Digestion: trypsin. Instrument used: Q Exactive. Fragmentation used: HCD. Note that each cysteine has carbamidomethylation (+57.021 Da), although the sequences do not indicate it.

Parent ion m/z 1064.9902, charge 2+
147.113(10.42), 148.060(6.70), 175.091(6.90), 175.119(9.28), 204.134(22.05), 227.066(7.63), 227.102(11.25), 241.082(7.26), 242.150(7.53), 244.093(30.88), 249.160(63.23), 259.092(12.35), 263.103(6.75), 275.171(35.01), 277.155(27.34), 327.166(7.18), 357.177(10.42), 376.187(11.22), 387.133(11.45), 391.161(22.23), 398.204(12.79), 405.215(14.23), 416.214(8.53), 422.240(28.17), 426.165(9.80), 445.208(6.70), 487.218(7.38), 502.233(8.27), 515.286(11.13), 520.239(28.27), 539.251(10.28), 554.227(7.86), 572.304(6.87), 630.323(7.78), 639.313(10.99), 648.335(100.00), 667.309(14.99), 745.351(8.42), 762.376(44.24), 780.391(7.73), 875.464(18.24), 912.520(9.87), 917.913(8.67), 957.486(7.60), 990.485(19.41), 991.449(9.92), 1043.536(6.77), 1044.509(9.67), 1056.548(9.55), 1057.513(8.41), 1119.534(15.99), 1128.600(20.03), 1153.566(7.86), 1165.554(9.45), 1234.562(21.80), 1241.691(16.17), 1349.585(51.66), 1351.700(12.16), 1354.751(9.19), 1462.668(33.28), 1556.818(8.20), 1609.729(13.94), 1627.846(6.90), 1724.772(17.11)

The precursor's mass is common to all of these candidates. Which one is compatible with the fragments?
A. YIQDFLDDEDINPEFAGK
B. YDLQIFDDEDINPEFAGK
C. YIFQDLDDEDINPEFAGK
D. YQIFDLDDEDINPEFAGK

A = YIQDFLDDEDINPEFAGK.

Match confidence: secure, 99%
Labelled peaks:
147.113: y1
204.134: y2
227.102: int PE
242.150: int IQ
244.093: int QD
249.160: a2
263.103: int DF
275.171: y3
277.155: b2
357.177: int IQD
376.187: int DFL
391.161: int QDF
405.215: b3
422.240: y4
445.208: int PEFA
502.233: b4-H2O
520.239: b4
630.323: y6-H2O
639.313: a5
648.335: y6
667.309: b5
745.351: y7-NH3
762.376: y7
780.391: b6
875.464: y8
917.913: y16-H2O(2+)
990.485: y9
1119.534: y10
1234.562: y11
1349.585: y12
1462.668: y13
1609.729: y14
1724.772: y15